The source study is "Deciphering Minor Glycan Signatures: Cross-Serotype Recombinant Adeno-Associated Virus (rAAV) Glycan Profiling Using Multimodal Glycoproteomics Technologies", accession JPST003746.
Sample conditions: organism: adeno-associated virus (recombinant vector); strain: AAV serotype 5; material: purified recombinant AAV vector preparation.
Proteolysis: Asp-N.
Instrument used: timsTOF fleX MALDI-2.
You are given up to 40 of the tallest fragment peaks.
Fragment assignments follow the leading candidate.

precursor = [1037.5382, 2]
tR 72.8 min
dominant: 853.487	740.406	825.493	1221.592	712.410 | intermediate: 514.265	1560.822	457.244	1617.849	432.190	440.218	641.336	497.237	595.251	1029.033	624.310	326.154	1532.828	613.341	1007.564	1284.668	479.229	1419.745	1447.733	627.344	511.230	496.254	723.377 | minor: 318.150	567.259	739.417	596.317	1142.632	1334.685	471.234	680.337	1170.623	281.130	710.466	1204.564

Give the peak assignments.
432.190 -> internal PGYN; 440.218 -> y5-NH3; 457.244 -> y5; 471.234 -> b4; 497.237 -> y6-NH3; 511.230 -> b5-NH3; 514.265 -> y6; 595.251 -> internal PGYNY; 613.341 -> a6; 624.310 -> b6-NH3; 627.344 -> y7; 641.336 -> b6; 712.410 -> a7; 723.377 -> b7-NH3; 740.406 -> b7; 825.493 -> a8; 853.487 -> b8; 1007.564 -> b10; 1029.033 -> precursor-NH3++; 1142.632 -> a11; 1170.623 -> b11; 1204.564 -> y12-NH3; 1221.592 -> y12; 1284.668 -> b12; 1334.685 -> y13; 1419.745 -> a13; 1447.733 -> b13; 1532.828 -> a14; 1560.822 -> b14; 1617.849 -> b15

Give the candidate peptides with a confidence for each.
DQARGLVLPGYNYLGPGNGL
Conf.: 99%

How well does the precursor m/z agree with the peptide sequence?
Calculated m/z: 1037.5394; error: -1.2 ppm.

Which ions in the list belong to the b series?
b4, b6, b7, b8, b10, b11, b12, b13, b14 and b15.

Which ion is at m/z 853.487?
m/z 853.487 is identified as b8, representing the first 8 residues (DQARGLVL), charge 1+.

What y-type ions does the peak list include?
y5, y6, y7, y12 and y13.